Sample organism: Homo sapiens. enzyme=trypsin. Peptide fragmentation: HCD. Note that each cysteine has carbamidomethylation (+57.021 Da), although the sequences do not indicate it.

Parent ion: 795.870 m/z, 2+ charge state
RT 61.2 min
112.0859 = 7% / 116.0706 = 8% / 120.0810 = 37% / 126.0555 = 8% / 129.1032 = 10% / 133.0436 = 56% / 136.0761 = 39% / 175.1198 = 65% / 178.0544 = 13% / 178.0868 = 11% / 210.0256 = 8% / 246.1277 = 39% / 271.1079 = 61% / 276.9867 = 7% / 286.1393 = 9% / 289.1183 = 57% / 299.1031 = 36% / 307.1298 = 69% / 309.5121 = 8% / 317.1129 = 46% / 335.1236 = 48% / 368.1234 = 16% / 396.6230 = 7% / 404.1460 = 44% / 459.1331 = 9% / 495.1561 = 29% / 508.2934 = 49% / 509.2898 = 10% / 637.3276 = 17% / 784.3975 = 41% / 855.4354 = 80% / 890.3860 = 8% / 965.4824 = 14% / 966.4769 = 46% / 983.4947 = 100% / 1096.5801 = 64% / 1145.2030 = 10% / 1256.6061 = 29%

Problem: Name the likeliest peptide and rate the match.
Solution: [Acetyl]-EYCIQAFESFVR - near certain

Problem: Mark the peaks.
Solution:
y1: 175.1198
y4: 508.2934
y5: 637.3276
y6: 784.3975
y7: 855.4354
y8: 983.4947
y9: 1096.5801
y10: 1256.6061
b2: 335.1236
b3: 495.1561
y8-H2O: 965.4824
y8-NH3: 966.4769
b2-H2O: 317.1129
a2: 307.1298
imm. R-NH3: 112.0859
imm. F: 120.0810
imm. C(cam): 133.0436
imm. Y: 136.0761

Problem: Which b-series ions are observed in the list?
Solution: b2 and b3.